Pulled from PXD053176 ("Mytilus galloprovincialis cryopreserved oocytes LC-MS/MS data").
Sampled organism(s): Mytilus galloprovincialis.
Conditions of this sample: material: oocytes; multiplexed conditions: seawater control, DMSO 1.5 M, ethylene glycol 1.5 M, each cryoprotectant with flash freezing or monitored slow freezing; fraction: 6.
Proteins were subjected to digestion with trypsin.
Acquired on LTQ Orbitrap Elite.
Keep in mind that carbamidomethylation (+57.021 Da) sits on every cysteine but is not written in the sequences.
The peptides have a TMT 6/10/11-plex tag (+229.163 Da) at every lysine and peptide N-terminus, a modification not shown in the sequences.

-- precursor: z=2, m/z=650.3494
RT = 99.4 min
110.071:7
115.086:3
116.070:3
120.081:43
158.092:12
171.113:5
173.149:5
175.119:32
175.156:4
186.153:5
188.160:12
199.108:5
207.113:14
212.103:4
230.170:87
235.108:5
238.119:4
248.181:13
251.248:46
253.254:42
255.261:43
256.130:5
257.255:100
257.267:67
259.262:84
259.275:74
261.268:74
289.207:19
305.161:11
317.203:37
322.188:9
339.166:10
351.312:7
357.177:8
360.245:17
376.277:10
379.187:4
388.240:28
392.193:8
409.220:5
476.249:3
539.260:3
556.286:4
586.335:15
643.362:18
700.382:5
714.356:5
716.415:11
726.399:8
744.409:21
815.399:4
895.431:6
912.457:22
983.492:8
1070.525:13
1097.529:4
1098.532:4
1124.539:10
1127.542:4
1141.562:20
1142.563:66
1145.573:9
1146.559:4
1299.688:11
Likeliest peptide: SAPTGTFSFR, secure, 99%
Mods: only the fixed ones | Molecular formula: C56[13C]4H91N14[15N]O17 | Monoisotopic mass: 1298.6822 Da | Mass error: +1.6 ppm | Explained intensity: 37% | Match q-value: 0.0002 | Source protein: Protocadherin Fat 4 (MGAL_10B050667, A0A8B6C553) | Taxon: Mytilus galloprovincialis | Measured neutral mass: 1298.684 Da | Order not shown by the fragments: none
Fragment assignments: immonium F at 120.081, y1-NH3+ at 158.092, y1+ at 175.119, cleaved tag at 230.170, PTG-H2O internal at 238.119, PTG internal at 256.130, a1+ at 289.207, y2-NH3+ at 305.161, b1+ at 317.203, y2+ at 322.188, PTGT internal at 357.177, a2+ at 360.245, b2+ at 388.240, y3-NH3+ at 392.193, y3+ at 409.220, y4-NH3+ at 539.260, y4+ at 556.286, b4+ at 586.335, b5+ at 643.362, y6+ at 714.356, a6+ at 716.415, b6-H2O+ at 726.399, b6+ at 744.409, y7+ at 815.399, y8-NH3+ at 895.431, y8+ at 912.457, y9+ at 983.492, precursor+ at 1299.688